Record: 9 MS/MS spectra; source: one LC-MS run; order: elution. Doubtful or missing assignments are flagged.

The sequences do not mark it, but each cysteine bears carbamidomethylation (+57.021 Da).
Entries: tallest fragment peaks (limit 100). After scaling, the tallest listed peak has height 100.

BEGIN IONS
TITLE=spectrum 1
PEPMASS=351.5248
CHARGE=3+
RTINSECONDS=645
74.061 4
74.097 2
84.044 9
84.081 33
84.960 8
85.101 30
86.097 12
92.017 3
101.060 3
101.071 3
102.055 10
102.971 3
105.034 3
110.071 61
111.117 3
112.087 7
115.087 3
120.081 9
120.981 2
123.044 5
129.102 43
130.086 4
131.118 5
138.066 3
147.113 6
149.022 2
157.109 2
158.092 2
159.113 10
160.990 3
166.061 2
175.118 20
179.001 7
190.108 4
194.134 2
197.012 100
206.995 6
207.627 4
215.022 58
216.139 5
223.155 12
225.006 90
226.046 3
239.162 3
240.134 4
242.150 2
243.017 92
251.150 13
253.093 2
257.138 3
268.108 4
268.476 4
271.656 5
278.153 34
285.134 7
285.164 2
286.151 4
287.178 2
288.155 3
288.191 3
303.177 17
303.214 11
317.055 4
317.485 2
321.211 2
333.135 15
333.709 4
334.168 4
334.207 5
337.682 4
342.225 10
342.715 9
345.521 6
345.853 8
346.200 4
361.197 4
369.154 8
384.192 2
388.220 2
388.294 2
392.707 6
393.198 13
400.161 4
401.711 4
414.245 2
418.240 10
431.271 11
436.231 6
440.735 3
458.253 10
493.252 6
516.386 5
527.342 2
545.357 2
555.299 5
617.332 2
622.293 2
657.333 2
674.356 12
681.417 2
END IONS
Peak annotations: 84.044 [immonium E-H2O]; 84.081 [immonium K-NH3]; 86.097 [immonium L/I]; 101.071 [immonium Q]; 102.055 [immonium E]; 110.071 [immonium H]; 112.087 [immonium R-NH3]; 157.109 [y1-H2O+]; 158.092 [y1-NH3+]; 175.118 [y1+]; 190.108 [b3++]; 207.627 [y3-NH3++]; 216.139 [y3++]; 223.155 [a2+]; 251.150 [b2+]; 271.656 [y4-H2O++]; 285.164 [y2-H2O+]; 286.151 [y2-NH3+]; 303.177 [y2+]; 337.682 [y6++]; 345.521 [p-H2O+++]; 345.853 [p-H2O+++ isotope]; 361.197 [b3-H2O+]; 392.707 [y7-H2O++]; 393.198 [y7-NH3++]; 401.711 [y7++]; 414.245 [y3-NH3+]; 431.271 [y3+]; 436.231 [b4+]; 458.253 [y8++]; 493.252 [b5+]; 617.332 [y5+]; 622.293 [b6+]; 657.333 [y6-NH3+]; 674.356 [y6+]
Sequence: HLQGGEKQR
Assignment confidence: 0.99

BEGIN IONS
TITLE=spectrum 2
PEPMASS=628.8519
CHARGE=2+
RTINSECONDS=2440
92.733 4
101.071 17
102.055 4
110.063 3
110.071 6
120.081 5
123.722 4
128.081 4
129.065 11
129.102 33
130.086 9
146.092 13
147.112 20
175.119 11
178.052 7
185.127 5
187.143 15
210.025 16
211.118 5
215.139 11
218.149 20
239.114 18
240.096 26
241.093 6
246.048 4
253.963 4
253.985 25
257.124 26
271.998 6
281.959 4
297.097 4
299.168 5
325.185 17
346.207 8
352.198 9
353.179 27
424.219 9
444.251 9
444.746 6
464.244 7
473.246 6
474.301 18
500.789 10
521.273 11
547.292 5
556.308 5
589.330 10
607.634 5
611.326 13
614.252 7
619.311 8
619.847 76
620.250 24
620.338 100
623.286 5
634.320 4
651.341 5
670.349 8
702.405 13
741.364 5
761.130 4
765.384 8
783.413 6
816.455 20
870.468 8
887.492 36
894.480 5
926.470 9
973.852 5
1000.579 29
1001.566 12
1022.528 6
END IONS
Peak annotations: 101.071 [a1+]; 129.102 [y1-H2O+]; 130.086 [y1-NH3+]; 147.112 [y1+]; 185.127 [IA internal]; 218.149 [y2+]; 239.114 [b2-H2O+]; 240.096 [b2-NH3+]; 257.124 [b2+]; 299.168 [IAN internal]; 346.207 [y3+]; 352.198 [b3-H2O+]; 353.179 [b3-NH3+]; 424.219 [b4-NH3+]; 444.251 [y8++]; 474.301 [y4+]; 500.789 [y9++]; 547.292 [b10-NH3++]; 556.308 [y10-NH3++]; 589.330 [y5+]; 619.847 [p-H2O++]; 620.338 [p-NH3++]; 651.341 [b6-NH3+]; 702.405 [y6+]; 765.384 [b7-H2O+]; 816.455 [y7+]; 870.468 [y8-NH3+]; 887.492 [y8+]; 1000.579 [y9+]; 1022.528 [b9-NH3+]
Sequence: QQIANLDKQAK
Assignment confidence: 0.99

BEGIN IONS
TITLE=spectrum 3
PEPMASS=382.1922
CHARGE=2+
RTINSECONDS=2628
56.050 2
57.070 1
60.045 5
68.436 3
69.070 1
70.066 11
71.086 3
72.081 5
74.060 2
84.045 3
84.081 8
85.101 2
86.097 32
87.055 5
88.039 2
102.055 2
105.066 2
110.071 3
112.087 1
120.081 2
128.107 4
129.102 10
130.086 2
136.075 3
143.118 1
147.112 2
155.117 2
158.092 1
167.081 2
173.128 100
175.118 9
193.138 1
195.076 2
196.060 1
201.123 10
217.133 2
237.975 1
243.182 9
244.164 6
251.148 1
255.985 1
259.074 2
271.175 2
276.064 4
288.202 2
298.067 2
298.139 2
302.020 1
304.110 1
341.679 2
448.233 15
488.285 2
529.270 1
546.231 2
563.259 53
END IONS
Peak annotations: no ion series assigned
Sequence: unassigned

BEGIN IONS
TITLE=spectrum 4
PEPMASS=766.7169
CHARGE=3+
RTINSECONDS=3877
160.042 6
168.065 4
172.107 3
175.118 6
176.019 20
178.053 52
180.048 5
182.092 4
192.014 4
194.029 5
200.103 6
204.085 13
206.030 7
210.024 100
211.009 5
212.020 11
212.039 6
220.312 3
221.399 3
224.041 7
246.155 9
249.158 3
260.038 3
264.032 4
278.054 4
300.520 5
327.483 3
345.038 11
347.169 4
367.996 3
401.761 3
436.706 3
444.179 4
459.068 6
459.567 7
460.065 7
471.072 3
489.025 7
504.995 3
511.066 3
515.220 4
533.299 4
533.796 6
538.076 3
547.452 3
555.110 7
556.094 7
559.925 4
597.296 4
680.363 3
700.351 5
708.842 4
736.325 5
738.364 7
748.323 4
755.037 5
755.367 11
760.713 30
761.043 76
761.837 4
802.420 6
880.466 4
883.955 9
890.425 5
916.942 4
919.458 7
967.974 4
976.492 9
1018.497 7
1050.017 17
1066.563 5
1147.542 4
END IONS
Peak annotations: 172.107 [a2+]; 175.118 [y1+]; 182.092 [b2-H2O+]; 200.103 [b2+]; 246.155 [y2+]; 347.169 [b3+]; 436.706 [y7-H2O++]; 444.179 [b4-NH3+]; 515.220 [b5-NH3+]; 700.351 [y17+++]; 738.364 [y12++]; 760.713 [p-H2O+++]; 761.043 [p-NH3+++]; 802.420 [y13++]; 883.955 [y14++]; 890.425 [y7+]; 919.458 [y15++]; 967.974 [y16-NH3++]; 976.492 [y16++]; 1018.497 [y8+]; 1050.017 [y17++]; 1147.542 [y9+]
Sequence: QAFNAYKVQTEKEEKEEAR
Assignment confidence: 0.99

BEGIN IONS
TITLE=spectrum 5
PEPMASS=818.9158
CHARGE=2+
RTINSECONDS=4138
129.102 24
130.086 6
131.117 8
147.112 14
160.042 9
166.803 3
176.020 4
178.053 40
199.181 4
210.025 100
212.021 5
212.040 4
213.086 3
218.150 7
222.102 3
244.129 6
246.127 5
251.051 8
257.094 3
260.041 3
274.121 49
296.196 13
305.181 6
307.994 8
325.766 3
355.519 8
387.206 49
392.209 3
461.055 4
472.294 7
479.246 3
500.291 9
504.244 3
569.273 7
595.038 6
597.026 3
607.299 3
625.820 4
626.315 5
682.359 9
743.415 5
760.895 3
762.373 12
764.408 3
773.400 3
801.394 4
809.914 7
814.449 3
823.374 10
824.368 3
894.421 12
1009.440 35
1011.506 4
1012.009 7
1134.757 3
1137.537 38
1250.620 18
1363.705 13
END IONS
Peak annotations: 129.102 [y1-H2O+]; 130.086 [y1-NH3+]; 147.112 [y1+]; 218.150 [y2+]; 244.129 [KD internal]; 246.127 [a2+]; 274.121 [b2+]; 305.181 [y3+]; 387.206 [b3+]; 392.209 [y4+]; 472.294 [a4+]; 479.246 [y5+]; 500.291 [b4+]; 569.273 [y11++]; 607.299 [y6+]; 625.820 [y12++]; 682.359 [y13++]; 743.415 [b6+]; 762.373 [y14++]; 809.914 [p-H2O++]; 814.449 [b7+]; 823.374 [y8+]; 894.421 [y9+]; 1009.440 [y10+]; 1137.537 [y11+]; 1250.620 [y12+]; 1363.705 [y13+]
Sequence: LCLIKDASEQSSSAK
Assignment confidence: 0.99

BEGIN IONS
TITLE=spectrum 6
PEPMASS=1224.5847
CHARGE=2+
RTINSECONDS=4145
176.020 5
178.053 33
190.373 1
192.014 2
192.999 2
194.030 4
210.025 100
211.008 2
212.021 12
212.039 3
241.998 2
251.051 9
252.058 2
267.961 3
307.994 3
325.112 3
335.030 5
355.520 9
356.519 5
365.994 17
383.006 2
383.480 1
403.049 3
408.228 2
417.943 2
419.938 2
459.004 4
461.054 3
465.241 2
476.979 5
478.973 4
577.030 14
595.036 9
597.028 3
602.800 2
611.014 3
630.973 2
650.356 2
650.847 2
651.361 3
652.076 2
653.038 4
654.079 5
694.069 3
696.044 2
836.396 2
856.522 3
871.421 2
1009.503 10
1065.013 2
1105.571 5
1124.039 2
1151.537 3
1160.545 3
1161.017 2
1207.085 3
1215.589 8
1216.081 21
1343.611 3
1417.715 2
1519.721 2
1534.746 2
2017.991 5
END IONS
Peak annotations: 408.228 [y3+]; 465.241 [y4+]; 836.396 [y7+]; 1009.503 [y17++]; 1065.013 [y18-NH3++]; 1105.571 [y9+]; 1124.039 [y19++]; 1151.537 [b20++]; 1215.589 [p-H2O++]; 1216.081 [p-NH3++]; 1343.611 [b12+]; 1534.746 [y13+]; 2017.991 [y17+]
Sequence: NSTQPEKESNLDRLNEQGNFK
Assignment confidence: 0.90

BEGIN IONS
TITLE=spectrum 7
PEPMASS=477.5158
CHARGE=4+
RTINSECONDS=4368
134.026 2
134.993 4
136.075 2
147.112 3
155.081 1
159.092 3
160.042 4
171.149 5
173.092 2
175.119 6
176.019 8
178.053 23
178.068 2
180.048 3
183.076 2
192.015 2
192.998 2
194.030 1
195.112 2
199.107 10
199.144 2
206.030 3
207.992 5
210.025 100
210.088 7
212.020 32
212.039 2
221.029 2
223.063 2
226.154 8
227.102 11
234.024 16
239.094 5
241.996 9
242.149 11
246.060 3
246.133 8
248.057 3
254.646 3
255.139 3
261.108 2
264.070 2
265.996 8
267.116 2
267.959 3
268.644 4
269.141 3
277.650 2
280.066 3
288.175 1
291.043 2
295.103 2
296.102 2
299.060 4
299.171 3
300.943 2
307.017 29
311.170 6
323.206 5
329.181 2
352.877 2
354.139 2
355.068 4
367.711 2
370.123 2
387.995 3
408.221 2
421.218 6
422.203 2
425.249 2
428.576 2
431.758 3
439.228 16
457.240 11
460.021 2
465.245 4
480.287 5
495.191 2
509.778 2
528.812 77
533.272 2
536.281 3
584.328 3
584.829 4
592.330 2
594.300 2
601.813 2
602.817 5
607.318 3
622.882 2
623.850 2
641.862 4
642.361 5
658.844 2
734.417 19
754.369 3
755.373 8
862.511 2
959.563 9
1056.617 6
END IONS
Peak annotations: 136.075 [immonium Y]; 173.092 [a2+]; 175.119 [y1+]; 183.076 [b2-H2O+]; 268.644 [b5-H2O++]; 277.650 [b5++]; 288.175 [y7+++]; 311.170 [b3-H2O+]; 323.206 [PPK internal]; 329.181 [b3+]; 352.877 [y9+++]; 367.711 [y6++]; 425.249 [AKQP internal]; 431.758 [y7++]; 439.228 [b4-H2O+]; 457.240 [b4+]; 480.287 [y8++]; 528.812 [y9++]; 536.281 [b5-H2O+]; 584.328 [y10-H2O++]; 584.829 [y10-H2O++ isotope]; 607.318 [b6-H2O+]; 641.862 [y11++]; 642.361 [y11++ isotope]; 734.417 [y6+]; 862.511 [y7+]; 959.563 [y8+]; 1056.617 [y9+]
Sequence: EAKQPAPEPPKPYSLVR
Assignment confidence: 0.99

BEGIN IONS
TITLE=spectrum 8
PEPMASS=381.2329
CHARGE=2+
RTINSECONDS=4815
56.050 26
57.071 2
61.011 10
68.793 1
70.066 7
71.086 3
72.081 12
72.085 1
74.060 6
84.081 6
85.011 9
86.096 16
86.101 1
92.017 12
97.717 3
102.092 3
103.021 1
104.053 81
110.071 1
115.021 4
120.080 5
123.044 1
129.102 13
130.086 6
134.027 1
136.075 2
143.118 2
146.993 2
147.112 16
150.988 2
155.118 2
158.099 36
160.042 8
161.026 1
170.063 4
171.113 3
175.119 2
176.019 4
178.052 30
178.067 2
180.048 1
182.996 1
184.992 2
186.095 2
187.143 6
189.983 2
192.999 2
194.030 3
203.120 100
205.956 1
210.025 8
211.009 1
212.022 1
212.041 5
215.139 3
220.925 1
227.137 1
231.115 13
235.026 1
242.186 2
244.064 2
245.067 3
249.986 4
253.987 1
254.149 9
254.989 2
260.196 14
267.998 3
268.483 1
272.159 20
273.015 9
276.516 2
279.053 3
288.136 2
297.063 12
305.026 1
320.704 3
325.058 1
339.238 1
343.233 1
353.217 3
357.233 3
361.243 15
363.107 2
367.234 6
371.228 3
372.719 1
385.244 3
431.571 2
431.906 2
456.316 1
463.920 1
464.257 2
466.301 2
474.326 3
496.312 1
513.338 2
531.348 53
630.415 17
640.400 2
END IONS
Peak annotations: 72.081 [immonium V]; 74.060 [immonium T]; 84.081 [immonium K-NH3]; 86.096 [immonium L/I]; 104.053 [immonium M]; 129.102 [y1-H2O+]; 130.086 [y1-NH3+]; 143.118 [GI-CO internal]; 147.112 [y1+]; 171.113 [GI internal]; 187.143 [IT-CO internal]; 203.120 [a2+]; 215.139 [IT internal]; 231.115 [b2+]; 242.186 [y2-H2O+]; 254.149 [GIT-H2O internal]; 260.196 [y2+]; 272.159 [GIT internal]; 288.136 [b3+]; 343.233 [y3-H2O+]; 361.243 [y3+]; 371.228 [VGIT internal]; 372.719 [p-NH3++]; 385.244 [GITL internal]; 456.316 [y4-H2O+]; 474.326 [y4+]; 513.338 [y5-H2O+]; 531.348 [y5+]; 630.415 [y6+]
Sequence: MVGITLK
Assignment confidence: 0.99

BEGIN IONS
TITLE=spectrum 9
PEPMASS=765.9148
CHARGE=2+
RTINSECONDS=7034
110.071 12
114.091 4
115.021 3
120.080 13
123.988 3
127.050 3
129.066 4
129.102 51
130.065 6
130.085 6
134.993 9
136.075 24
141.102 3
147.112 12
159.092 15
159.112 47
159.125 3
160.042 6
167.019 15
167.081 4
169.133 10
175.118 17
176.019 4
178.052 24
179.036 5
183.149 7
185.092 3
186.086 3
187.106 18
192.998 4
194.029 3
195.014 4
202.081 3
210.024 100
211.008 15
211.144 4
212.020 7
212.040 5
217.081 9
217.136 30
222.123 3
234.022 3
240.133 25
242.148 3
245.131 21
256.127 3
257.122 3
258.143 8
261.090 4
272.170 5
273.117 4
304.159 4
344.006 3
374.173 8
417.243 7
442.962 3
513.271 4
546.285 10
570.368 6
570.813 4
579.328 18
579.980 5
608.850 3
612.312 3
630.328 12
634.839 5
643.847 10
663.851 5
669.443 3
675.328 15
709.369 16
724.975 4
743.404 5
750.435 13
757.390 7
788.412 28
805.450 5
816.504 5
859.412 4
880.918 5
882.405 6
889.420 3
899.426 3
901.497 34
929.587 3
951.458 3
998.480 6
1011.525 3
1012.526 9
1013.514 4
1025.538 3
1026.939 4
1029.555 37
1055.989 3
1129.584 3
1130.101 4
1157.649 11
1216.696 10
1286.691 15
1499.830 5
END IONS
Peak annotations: 175.118 [y1+]; 217.136 [a2+]; 245.131 [b2+]; 304.159 [y2+]; 374.173 [b3+]; 417.243 [y3+]; 546.285 [y4+]; 570.813 [y9-NH3++]; 579.328 [y9++]; 612.312 [b5-H2O+]; 630.328 [b5+]; 634.839 [y10-H2O++]; 643.847 [y10++]; 675.328 [y5+]; 709.369 [y11++]; 743.404 [b6+]; 788.412 [y6+]; 901.497 [y7+]; 1012.526 [y8-NH3+]; 1029.555 [y8+]; 1157.649 [y9+]; 1286.691 [y10+]
Sequence: IMEKQLLEELER
Assignment confidence: 0.99

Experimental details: Species listed for the study: Homo sapiens and Mus musculus. The digesting enzyme was trypsin. These spectra were measured on Q Exactive.